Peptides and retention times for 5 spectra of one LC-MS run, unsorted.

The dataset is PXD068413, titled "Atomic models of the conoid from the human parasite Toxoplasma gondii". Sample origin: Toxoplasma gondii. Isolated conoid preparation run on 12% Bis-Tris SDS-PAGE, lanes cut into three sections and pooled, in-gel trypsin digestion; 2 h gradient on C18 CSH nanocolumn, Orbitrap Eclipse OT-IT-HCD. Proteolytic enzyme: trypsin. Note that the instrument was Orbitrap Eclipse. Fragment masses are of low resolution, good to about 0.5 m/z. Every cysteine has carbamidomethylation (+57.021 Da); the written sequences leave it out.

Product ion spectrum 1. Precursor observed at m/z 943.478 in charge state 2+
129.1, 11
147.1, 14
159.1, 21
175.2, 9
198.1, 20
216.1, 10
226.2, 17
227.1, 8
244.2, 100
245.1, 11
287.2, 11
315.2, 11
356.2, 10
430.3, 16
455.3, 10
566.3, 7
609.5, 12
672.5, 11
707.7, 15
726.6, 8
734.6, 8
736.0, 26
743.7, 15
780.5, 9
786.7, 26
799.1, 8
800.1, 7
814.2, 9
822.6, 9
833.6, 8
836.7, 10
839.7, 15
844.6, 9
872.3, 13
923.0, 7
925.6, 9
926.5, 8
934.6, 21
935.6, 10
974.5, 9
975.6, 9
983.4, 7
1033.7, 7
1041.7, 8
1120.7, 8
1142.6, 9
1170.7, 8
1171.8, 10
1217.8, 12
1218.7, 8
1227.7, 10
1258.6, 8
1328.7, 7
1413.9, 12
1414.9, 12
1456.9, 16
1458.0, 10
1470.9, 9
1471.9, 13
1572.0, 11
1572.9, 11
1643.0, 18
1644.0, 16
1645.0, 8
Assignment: GSAVTGPVGKECAELWPK
Certainty: 99%
Other candidates: none
Peaks accounted for: 244.2 y2; 786.7 y14++; 736.0 y13++; 159.1 immonium W; 934.6 precursor-H2O++; 198.1 b3-H2O; 1643.0 b16; 226.2 y2-H2O; 430.3 y3; 1644.0 b16 isotope; 1456.9 b15; 743.7 y6; 707.7 y12++; 147.1 y1; 1413.9 y12; 1414.9 y12 isotope; 1217.8 y10; 609.5 y10++; 315.2 b4; 1572.0 y14; 287.2 a4; 1572.9 y14 isotope; 672.5 y5; 216.1 b3; 455.3 b6-H2O; 1458.0 b15 isotope; 836.7 b10-H2O; 1470.9 y13; 1142.6 y9-H2O; 726.6 b9; 1218.7 y10 isotope; 983.4 b11
Recorded at 54.3 min

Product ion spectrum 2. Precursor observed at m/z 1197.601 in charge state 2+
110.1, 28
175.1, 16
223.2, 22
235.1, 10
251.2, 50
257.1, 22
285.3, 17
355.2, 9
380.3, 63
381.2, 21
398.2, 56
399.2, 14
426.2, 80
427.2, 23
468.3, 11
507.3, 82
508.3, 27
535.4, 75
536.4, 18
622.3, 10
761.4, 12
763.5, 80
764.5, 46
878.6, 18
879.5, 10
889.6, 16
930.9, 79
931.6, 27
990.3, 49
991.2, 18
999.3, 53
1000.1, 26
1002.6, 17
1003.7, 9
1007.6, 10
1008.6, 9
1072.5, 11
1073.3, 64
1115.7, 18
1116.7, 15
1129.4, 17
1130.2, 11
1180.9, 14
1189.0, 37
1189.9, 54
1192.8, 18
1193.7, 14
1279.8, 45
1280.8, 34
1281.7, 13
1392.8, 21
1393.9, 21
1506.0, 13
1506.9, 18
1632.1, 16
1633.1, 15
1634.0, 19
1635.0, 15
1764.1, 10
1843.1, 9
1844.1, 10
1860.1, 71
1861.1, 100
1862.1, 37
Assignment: HLFHPEQLISGKEDAANNFAR
Certainty: 99%
Other candidates: none
Peaks accounted for: 1861.1 y17 isotope; 507.3 y4; 763.5 y7; 930.9 y17++; 535.4 b4; 1860.1 y17; 380.3 b3-H2O; 398.2 b3; 999.3 y18++; 251.2 b2; 764.5 y7 isotope; 1279.8 y12; 1189.0 precursor-H2O++; 1280.8 y12 isotope; 508.3 y4 isotope; 223.2 a2; 1392.8 y13; 381.2 b3-H2O isotope; 1393.9 y13 isotope; 1634.0 y15; 1192.8 y11; 1115.7 b9; 878.6 y8; 536.4 b4 isotope; 1129.4 y20++; 1002.6 b8; 889.6 b7; 175.1 y1; 1635.0 y15 isotope; 1116.7 b9 isotope; 1193.7 y11 isotope; 399.2 b3 isotope; 1506.0 y14; 761.4 b6; 1072.5 y19++; 1007.6 y9; 879.5 y8 isotope; 1003.7 b8 isotope
Recorded at 55.4 min

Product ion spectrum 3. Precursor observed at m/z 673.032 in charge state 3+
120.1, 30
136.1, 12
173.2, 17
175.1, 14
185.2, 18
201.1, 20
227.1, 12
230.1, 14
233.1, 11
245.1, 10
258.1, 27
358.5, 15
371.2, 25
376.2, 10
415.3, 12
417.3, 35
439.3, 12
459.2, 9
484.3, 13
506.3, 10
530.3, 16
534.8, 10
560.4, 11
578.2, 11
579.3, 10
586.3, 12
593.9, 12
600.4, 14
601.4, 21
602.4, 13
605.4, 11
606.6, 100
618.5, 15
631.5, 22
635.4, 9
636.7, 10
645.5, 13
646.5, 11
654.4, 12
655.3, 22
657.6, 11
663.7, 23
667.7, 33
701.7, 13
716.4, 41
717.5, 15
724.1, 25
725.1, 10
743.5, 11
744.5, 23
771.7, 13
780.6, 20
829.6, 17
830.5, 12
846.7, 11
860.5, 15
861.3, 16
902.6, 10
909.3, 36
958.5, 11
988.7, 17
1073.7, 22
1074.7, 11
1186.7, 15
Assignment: LSPCILFIDEIDALGGKR
Certainty: 99%
Other candidates: none
Peaks accounted for: 606.6 y16+++; 716.4 y7; 909.3 y16++; 417.3 y4; 120.1 immonium F; 724.1 y13++; 744.5 b13++; 1073.7 y10; 601.4 y6; 780.6 y14++; 201.1 b2; 829.6 y8 or b15++; 173.2 a2; 530.3 y5; 860.5 y15++; 1186.7 y11; 717.5 y7 isotope; 175.1 y1; 415.3 y8++; 593.9 y11++; 1074.7 y10 isotope; 958.5 y9
Recorded at 102.4 min

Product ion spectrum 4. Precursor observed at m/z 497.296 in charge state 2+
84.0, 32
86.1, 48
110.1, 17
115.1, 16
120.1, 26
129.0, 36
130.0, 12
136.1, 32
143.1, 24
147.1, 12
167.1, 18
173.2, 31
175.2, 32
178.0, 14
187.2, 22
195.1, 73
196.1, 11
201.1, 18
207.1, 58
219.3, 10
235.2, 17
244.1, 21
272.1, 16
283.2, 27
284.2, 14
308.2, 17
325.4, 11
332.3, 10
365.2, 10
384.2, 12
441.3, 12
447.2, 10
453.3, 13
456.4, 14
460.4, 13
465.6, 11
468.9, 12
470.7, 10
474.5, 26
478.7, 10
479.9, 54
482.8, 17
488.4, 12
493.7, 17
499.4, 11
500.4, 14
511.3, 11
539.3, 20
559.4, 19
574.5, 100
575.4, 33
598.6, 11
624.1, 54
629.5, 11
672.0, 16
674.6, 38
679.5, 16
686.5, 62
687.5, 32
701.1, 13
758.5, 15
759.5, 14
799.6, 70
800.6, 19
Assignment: GHLGEVLIR
Certainty: 90%
Other candidates: GHLGEVLLR, 10%
The sequence fits with Ile and with Leu.
Peaks accounted for (first sequence): 195.1 b2; 799.6 y7; 686.5 y6; 86.1 immonium L/I; 175.2 y1; 687.5 y6 isotope; 800.6 y7 isotope; 167.1 a2; 110.1 immonium H; 308.2 b3; 500.4 y4; 488.4 precursor-H2O++; 468.9 y8++; 629.5 y5; 365.2 b4
Recorded at 32.6 min

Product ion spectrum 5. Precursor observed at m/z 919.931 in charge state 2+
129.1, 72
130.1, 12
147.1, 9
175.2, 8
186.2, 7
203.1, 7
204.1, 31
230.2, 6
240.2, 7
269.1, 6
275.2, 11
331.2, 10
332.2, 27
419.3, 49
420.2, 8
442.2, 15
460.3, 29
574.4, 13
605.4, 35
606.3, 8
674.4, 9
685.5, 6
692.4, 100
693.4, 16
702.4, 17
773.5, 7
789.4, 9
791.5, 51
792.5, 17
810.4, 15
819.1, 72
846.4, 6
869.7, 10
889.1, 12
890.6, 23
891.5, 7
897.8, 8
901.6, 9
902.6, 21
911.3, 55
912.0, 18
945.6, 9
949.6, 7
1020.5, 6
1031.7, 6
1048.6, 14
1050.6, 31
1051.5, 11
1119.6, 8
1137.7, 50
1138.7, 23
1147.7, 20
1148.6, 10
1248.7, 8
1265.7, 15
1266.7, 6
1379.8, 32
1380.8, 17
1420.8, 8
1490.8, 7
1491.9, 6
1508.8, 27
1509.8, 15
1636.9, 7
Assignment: TTKENQSCVVSGESGAGK
Certainty: 99%
Other candidates: none
Peaks accounted for: 692.4 y8; 819.1 y16++; 129.1 y1-H2O; 911.3 precursor-H2O++; 791.5 y9; 1137.7 y12; 419.3 y5; 605.4 y7; 1379.8 y14; 204.1 y2; 1050.6 y11; 460.3 b4; 332.2 y4; 1508.8 y15; 1138.7 y12 isotope; 890.6 y10; 1147.7 b10; 702.4 b6; 1380.8 y14 isotope; 792.5 y9 isotope; 693.4 y8 isotope; 1265.7 y13; 442.2 b4-H2O; 1509.8 y15 isotope; 1048.6 b9; 574.4 b5; 275.2 y3; 1051.5 y11 isotope; 331.2 b3; 1148.6 b10 isotope; 869.7 y17++; 674.4 a6 or y8-H2O; 147.1 y1; 789.4 b7; 1119.6 y12-H2O or a10; 1248.7 y13-NH3; 1420.8 b13; 420.2 y5 isotope; 175.2 a2; 606.3 y7 isotope; 203.1 b2; 1636.9 y16; 773.5 y9-H2O; 891.5 y10 isotope; 949.6 b8; 1031.7 b9-NH3; 685.5 b6-NH3; 1020.5 a9; 1266.7 y13 isotope
Recorded at 13.1 min